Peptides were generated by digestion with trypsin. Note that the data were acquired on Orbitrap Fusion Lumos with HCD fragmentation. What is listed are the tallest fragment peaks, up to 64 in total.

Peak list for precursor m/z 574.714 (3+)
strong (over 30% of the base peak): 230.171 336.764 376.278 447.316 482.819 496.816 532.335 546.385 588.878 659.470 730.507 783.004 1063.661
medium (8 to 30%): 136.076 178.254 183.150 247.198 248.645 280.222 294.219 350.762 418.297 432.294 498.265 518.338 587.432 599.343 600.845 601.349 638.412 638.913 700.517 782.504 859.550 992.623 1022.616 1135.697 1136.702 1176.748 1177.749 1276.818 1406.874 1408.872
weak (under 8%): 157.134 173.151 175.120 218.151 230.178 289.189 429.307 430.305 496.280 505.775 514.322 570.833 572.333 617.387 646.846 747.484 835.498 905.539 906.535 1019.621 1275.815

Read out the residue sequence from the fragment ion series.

Precursor record: m/z 574.714 | charge 3+ | neutral mass 1721.120 Da.

y-ion series, C-terminus onward, starting at 19.018 (water plus a proton):
y1 376.278: +357.260 = K(+229.16)
y2 447.316: +71.038 = A
y3 546.385: +99.069 = V
y4 659.470: +113.085 = L/I
y5 730.507: +71.037 = A
y6 859.550: +129.043 = E
y7 1022.616: +163.066 = Y
y8 1135.697: +113.081 = L/I
What remains between the final y ion and the whole peptide (MH+)? 586.43 = K(+229.16) with the terminal +229.16

b ions read from the N-terminal end; the starting point is a proton (1.007):
b1 587.432: +586.425 = K(+229.16) with the terminal +229.16
b2 700.517: +113.085 = L/I
b4 992.623: +292.106 = a mass that would fit E + Y
b5 1063.661: +71.038 = A
b6 1176.748: +113.087 = L/I
b7 1275.815: +99.067 = V
Difference between MH+ less water and the last b ion: 428.30 = a mass that would fit A + K(+229.16)

Record: peptide [+229.1629]-K[+229.1629]IYEAIVAK[+229.1629], matched; mass 1721.106 Da, calculated. The mass differences alone cannot distinguish L from I.

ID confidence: very high, 99%
Annotation:
136.076,immonium Y
230.171,intact tag
294.219,b1++
350.762,b2++
376.278,y1
429.307,y2-H2O
432.294,b3++
447.316,y2
496.816,b4++
532.335,b5++
546.385,y3
587.432,b1
588.878,b6++
638.412,b7++
638.913,b7++ 13C
659.470,y4
700.517,b2
730.507,y5
859.550,y6
992.623,b4
1022.616,y7
1063.661,b5
1135.697,y8
1136.702,y8 13C
1176.748,b6
1177.749,b6 13C
1275.815,b7